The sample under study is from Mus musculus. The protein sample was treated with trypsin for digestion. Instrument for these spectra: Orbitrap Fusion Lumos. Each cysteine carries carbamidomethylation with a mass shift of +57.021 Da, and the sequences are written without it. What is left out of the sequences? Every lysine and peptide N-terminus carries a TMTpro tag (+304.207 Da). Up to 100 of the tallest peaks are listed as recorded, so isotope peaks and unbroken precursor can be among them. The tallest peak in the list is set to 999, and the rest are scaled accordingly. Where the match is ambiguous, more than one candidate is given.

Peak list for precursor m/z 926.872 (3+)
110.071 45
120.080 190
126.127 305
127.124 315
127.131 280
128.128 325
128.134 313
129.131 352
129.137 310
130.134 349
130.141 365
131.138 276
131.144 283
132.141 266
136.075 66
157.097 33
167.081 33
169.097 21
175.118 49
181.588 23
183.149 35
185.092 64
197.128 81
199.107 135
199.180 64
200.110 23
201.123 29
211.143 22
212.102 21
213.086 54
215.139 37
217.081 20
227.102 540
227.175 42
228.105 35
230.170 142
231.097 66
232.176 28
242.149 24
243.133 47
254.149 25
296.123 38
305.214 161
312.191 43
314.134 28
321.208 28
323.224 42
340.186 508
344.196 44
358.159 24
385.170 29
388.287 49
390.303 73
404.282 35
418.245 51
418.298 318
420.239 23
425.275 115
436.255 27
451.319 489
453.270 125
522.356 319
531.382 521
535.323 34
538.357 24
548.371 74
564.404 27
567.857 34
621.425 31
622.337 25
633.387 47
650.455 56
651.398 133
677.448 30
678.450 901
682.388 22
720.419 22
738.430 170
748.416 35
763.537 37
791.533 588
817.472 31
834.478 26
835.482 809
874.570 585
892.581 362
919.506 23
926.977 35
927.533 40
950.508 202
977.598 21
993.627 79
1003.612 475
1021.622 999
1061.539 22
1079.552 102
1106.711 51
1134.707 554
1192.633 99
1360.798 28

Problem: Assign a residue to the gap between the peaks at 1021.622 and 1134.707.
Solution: Peak-to-peak difference 113.085; matches leucine or isoleucine (L/I), residue mass 113.084.

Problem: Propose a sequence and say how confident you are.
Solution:
  LLFITEIPELILEDPSEAK [99%]

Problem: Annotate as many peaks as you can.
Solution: 120.080 imm F, 126.127 reporter, 127.124 reporter, 127.131 reporter, 128.128 reporter, 128.134 reporter, 129.131 reporter, 129.137 reporter, 130.134 reporter, 130.141 reporter, 131.138 reporter, 131.144 reporter, 132.141 reporter, 157.097 internal PS-CO, 167.081 internal PS-H2O, 183.149 internal IP-CO, 185.092 internal PS, 197.128 internal IT-H2O, 199.107 internal PE-CO, 199.180 internal LI-CO, 200.110 internal PE-CO M+1, 211.143 internal IP, 213.086 internal DP, 215.139 internal IT, 217.081 internal SE, 227.102 internal PE, 227.175 internal LI, 228.105 internal PE M+1, 231.097 internal TE, 243.133 internal EI, 296.123 internal PSE-H2O, 305.214 cleaved tag, 314.134 internal PSE, 340.186 internal EIP, 358.159 internal LED, 385.170 internal PSEA, 390.303 a1, 418.245 y5²⁺, 418.298 b1, 451.319 y1, 453.270 internal IPEL, 522.356 y2, 531.382 b2, 633.387 y3-H2O, 650.455 a3, 651.398 y3, 678.450 b3, 720.419 y4-H2O, 738.430 y4, 763.537 a4, 791.533 b4, 817.472 y5-H2O, 835.482 y5, 874.570 b5-H2O, 892.581 b5, 950.508 y6, 993.627 a6, 1003.612 b6-H2O, 1021.622 b6, 1061.539 y7-H2O, 1079.552 y7, 1106.711 a7, 1134.707 b7, 1192.633 y8, 1360.798 b9